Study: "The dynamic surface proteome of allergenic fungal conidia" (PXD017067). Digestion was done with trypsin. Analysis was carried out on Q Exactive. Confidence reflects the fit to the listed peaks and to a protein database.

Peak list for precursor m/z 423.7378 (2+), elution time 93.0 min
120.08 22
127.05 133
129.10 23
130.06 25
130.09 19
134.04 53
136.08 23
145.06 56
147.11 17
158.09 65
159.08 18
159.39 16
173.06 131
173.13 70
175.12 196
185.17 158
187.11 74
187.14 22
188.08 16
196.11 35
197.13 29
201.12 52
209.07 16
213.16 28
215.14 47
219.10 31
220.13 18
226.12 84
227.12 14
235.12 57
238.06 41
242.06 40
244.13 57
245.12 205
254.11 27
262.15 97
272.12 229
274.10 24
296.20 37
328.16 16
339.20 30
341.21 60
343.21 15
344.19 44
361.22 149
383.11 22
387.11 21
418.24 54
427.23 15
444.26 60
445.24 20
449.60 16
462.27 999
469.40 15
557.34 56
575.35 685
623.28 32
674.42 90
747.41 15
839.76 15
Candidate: GDVITVSR
Confidence: secure, 99%
Elemental formula: C35H63N11O13
Calculated mass: 845.4607 Da
Share of listed intensity explained: 77%
Neutral mass: 845.461 Da
Termini: one end was not made by the enzyme
Annotated peaks:
a2: 145.06
y1-NH3: 158.09
b2: 173.06
int TV-CO: 173.13
y1: 175.12
int VI-CO: 185.17
int VS: 187.11
int IT-CO: 187.14
int IT-H2O: 197.13
int TV: 201.12
int VI: 213.16
int IT: 215.14
a3: 244.13
y2-NH3: 245.12
b3-H2O: 254.11
y2: 262.15
b3: 272.12
y3-H2O: 343.21
y3-NH3: 344.19
y3: 361.22
y4-H2O: 444.26
y4-NH3: 445.24
y4: 462.27
y5-H2O: 557.34
y5: 575.35
y6: 674.42